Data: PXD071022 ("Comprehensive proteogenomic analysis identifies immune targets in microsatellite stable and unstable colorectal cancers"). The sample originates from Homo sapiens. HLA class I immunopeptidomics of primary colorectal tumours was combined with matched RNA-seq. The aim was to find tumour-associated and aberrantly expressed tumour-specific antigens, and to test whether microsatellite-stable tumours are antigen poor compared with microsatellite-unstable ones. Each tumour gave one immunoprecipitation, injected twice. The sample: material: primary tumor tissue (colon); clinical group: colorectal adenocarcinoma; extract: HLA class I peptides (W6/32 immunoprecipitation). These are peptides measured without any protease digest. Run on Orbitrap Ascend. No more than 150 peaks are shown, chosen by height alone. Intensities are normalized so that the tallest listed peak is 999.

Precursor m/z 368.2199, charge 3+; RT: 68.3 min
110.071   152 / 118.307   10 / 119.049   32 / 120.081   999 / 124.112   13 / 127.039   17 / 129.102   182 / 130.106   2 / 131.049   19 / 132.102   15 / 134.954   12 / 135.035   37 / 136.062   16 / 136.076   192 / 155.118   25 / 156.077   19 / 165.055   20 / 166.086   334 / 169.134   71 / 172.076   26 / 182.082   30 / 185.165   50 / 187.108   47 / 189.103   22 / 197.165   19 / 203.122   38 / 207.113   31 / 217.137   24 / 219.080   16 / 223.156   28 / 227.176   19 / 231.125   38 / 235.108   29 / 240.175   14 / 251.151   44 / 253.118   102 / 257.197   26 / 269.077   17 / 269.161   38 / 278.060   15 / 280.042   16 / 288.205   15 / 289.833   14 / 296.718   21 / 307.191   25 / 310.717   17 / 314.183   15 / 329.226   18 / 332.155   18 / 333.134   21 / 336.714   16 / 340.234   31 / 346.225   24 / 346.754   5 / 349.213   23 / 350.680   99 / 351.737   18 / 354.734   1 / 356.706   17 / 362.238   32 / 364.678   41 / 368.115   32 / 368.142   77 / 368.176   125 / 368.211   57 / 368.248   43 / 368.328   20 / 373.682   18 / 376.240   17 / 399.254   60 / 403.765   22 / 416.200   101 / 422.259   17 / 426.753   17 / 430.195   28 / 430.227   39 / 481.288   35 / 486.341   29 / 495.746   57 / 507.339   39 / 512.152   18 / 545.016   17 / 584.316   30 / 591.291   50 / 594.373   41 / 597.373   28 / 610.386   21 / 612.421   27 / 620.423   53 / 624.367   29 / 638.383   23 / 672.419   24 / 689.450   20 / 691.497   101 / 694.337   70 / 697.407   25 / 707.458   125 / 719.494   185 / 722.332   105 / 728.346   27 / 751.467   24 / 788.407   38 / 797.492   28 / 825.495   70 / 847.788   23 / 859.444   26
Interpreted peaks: 166.086 y1+; 253.118 y2+; 257.197 b2+; 129.102 b2++; 507.339 b4+; 620.423 b5+; 310.717 b5++; 719.494 b6+; 235.108 y2-H2O+; 351.737 b6-NH3++; 691.497 a6+; 219.080 MS internal; 223.156 HI-CO internal; 227.176 IL internal; 251.151 HI internal; 110.071 imm. H; 120.081 imm. F
Possible peptides: {"KKHILVMSF": 0.99}
Modified residues: none
Elemental formula: C52H87N13O11S
Calculated mass: 1101.6369 Da
Share of listed intensity explained: 43%
Bonds covered: 6 of 8
Source protein: Serine/threonine-protein kinase RIO3 (RIOK3, O14730)
Position in protein: 353-361
Taxon: Homo sapiens
Residues whose order the peaks leave open: H3-I4